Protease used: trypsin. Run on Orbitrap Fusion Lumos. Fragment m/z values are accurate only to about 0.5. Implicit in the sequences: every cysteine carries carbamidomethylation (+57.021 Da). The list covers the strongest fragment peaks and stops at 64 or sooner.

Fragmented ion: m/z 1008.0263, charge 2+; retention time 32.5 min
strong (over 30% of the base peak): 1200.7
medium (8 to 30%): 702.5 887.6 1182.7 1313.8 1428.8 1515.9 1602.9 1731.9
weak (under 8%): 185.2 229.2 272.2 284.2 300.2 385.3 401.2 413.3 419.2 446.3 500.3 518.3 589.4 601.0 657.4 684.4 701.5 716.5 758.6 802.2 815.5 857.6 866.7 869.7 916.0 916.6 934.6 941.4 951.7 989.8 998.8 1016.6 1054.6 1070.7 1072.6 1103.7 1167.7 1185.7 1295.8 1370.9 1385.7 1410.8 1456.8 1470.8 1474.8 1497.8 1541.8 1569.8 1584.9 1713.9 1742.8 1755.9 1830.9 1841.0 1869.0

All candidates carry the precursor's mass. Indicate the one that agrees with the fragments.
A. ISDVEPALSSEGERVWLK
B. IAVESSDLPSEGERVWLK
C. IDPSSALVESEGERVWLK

B fits best.

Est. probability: 99%
Peak identities:
185.2 → b(2)
284.2 → b(3)
385.3 → a(4)
413.3 → b(4)
446.3 → y(3)
500.3 → b(5)
601.0 → y(10)^2+
657.4 → y(11)^2+
684.4 → b(7)-H2O
701.5 → y(5)
702.5 → b(7)
758.6 → y(13)^2+
802.2 → y(14)^2+
815.5 → b(8)
866.7 → y(15)^2+
887.6 → y(7)
916.0 → y(16)^2+
951.7 → y(17)^2+
1016.6 → y(8)
1103.7 → y(9)
1167.7 → b(12)-H2O
1182.7 → y(10)-H2O
1185.7 → b(12)
1200.7 → y(10)
1295.8 → y(11)-H2O
1313.8 → y(11)
1410.8 → y(12)-H2O
1428.8 → y(12)
1470.8 → b(14)
1497.8 → y(13)-H2O
1515.9 → y(13)
1541.8 → a(15)
1569.8 → b(15)
1584.9 → y(14)-H2O
1602.9 → y(14)
1713.9 → y(15)-H2O
1731.9 → y(15)
1755.9 → b(16)
1830.9 → y(16)
1841.0 → a(17)
1869.0 → b(17)